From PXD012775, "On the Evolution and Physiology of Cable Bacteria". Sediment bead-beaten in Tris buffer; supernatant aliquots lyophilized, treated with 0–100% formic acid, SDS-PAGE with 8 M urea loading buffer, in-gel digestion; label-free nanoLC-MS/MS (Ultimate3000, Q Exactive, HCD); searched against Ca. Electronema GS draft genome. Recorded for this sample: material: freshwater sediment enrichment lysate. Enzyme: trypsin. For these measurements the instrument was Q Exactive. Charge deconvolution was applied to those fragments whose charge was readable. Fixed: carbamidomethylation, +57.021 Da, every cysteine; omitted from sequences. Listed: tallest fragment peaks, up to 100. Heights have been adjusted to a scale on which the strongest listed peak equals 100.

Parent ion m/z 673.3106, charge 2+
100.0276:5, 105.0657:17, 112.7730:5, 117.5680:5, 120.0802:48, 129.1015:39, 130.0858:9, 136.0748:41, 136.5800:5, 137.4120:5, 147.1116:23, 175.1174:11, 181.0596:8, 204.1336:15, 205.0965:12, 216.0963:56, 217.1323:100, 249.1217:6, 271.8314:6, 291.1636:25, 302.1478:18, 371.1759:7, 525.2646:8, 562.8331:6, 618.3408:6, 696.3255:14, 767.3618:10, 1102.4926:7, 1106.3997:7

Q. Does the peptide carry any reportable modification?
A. No reportable modification.

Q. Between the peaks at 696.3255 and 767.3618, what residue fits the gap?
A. The spacing of 71.0363 matches alanine (A), whose residue mass is 71.0371.

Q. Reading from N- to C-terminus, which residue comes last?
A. The residue is lysine (K).

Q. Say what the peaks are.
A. 147.1116 (y1) | 204.1336 (y2) | 291.1636 (y3) | 525.2646 (y5) | 696.3255 (y7) | 767.3618 (y8) | 302.1478 (b3) | 129.1015 (y1-H2O) | 130.0858 (y1-NH3) | 217.1323 (a2) | 205.0965 (int. FG) | 120.0802 (immonium F) | 136.0748 (immonium Y)

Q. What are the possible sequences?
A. PFGNYAGNSFSGK
Estimated confidence: high

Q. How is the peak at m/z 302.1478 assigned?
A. At m/z 302.1478: b3, corresponding to the first 3 residues (PFG), charge 1+.

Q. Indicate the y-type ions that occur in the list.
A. y1, y2, y3, y5, y7 and y8.